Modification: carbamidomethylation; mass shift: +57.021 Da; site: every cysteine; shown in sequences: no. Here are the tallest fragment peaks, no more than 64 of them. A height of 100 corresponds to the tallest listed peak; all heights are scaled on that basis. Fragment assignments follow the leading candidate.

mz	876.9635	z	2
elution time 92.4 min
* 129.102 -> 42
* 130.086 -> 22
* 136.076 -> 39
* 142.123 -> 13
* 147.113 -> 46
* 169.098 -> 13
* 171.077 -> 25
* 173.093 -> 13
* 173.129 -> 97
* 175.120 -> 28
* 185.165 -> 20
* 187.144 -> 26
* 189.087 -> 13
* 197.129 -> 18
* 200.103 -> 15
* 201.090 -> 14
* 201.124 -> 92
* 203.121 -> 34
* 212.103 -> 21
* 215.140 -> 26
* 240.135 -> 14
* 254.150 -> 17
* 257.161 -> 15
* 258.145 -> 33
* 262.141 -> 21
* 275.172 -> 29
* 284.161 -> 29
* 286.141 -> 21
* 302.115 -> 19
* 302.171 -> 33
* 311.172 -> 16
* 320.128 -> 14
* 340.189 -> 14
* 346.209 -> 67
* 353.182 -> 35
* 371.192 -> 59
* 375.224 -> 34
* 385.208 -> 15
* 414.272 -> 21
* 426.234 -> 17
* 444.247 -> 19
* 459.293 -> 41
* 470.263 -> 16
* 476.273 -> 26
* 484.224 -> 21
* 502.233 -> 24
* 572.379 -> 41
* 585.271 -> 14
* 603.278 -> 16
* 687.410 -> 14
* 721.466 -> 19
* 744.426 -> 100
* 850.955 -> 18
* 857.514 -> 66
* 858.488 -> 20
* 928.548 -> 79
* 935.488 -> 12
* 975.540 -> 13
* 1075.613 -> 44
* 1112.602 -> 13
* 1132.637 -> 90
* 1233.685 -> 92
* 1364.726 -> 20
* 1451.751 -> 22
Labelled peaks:
  744.426 y7+
  173.129 a2+
  201.124 b2+
  1233.685 y12+
  1132.637 y11+
  928.548 y9+
  346.209 y3+
  857.514 y8+
  371.192 b4-H2O+
  147.113 y1+
  1075.613 y10+
  129.102 y1-H2O+
  572.379 y5+
  459.293 y4+
  302.171 b3+
  258.145 y2-NH3+
  275.172 y2+
  284.161 b3-H2O+
  215.140 internal LT
  187.144 internal LT-CO
  171.077 internal TS-H2O
  502.233 b5-H2O+
  130.086 y1-NH3+
  1451.751 y14+
  286.141 internal LGD
  1364.726 y13+
  302.115 internal TSM-H2O
  197.129 internal LT-H2O
  603.278 b6-H2O+
  200.103 internal AQ
  257.161 y2-H2O+
  320.128 internal TSM
  687.410 y6+
  189.087 internal TS
Rank 1: SLTSMTGFALGDLLAQK
Confidence in the match: confident
Lower-ranked matches: none
Chemical formula: C77H129N19O25S; Error: -0.2 ppm; Protein match: Uncharacterized protein (Esi_0073_0139, D7G6E5); Position in protein: 143-159; Organism: Ectocarpus siliculosus; Neutral mass: 1751.912 Da

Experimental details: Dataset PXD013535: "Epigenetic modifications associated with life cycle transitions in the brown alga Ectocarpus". The sample comes from Ectocarpus siliculosus. The enzyme used for digestion was trypsin. Peptides were fragmented with HCD and the spectra were recorded on Q Exactive HF-X.